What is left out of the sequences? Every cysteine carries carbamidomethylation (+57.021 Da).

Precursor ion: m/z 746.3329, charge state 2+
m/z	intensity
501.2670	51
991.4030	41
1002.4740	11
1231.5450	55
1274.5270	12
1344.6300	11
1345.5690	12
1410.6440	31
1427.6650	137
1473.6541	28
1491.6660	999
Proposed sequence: M[Oxidation]LGGDEEKDPDAAK - 0.90
Modified residues: oxidation on M1
Formula: C60H98N16O26S
Precursor error: -3.1 ppm
Explained intensity: 86%
Species: Mus musculus
Observed mass: 1490.651 Da
Residues the ladder does not order: G3-D5, E6-D9, P10-A12
Matched peaks: 501.27 (y_5); 1002.47 (y_9); 1231.55 (y_12); 1344.63 (y_13); 991.40 (b_9); 1274.53 (b_12); 1345.57 (b_13); 1491.67 (p)

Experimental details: The sample is from Mus musculus. Protease: trypsin. Instrument for these spectra: timsTOF Pro.